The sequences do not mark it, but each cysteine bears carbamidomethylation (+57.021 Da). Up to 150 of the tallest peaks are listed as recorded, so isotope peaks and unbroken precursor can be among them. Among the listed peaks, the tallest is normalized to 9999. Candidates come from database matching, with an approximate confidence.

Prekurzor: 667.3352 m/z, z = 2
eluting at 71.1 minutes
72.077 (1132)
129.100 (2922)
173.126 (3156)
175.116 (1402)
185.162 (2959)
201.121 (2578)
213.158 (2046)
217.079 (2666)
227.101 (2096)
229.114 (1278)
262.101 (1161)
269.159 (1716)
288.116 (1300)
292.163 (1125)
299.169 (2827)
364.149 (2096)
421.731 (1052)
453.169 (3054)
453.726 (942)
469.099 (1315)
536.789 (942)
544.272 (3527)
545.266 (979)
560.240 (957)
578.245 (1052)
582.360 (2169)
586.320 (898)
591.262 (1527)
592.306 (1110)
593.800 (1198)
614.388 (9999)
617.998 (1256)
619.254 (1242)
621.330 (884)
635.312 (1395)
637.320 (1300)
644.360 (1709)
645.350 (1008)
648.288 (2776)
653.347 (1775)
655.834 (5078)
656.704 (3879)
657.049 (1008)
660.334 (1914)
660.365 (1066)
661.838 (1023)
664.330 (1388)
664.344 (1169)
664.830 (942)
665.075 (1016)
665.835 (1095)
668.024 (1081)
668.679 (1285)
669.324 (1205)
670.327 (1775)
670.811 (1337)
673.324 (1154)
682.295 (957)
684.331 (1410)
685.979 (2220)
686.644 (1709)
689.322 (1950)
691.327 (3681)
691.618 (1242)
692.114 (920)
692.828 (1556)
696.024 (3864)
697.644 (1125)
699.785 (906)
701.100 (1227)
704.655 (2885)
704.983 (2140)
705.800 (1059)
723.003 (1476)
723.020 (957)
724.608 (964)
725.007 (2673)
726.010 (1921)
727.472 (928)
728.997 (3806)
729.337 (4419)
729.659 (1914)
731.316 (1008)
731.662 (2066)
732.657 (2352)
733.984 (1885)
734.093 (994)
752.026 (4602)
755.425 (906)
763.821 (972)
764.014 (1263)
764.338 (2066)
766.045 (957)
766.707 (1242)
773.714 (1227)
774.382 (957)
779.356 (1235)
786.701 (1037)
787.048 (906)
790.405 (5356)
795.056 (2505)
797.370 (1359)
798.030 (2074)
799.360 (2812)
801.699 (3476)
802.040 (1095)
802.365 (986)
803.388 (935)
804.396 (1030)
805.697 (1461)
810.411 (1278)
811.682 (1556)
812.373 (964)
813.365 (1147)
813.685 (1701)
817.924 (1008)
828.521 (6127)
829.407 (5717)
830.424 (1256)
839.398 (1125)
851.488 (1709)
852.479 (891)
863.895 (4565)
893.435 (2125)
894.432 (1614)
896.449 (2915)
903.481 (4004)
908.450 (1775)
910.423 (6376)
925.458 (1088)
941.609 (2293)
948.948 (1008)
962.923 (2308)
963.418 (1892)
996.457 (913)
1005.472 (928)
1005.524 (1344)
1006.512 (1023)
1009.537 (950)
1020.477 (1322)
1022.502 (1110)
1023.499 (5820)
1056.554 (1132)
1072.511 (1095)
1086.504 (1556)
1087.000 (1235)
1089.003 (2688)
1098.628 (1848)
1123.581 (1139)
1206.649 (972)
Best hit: TDFVDLVIPSNN
Confidence in the match: uncertain, 55%
Other possibilities: something unlisted - uncertain, 45%
Observed mass: 1332.656 Da
What each peak is:
  217.08 b2
  364.15 b3
  544.27 y5
  560.24 b5-H2O
  578.25 b5
  673.32 b6-H2O
  691.33 b6
  790.41 b7
  903.48 b8

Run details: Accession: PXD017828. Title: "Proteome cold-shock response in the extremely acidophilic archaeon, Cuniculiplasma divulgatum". Sample species: Cuniculiplasma divulgatum. Sample conditions: strain: S5 (JCM 30642T); material: cells; medium: modified DSMZ medium 88. The proteins had been digested by trypsin.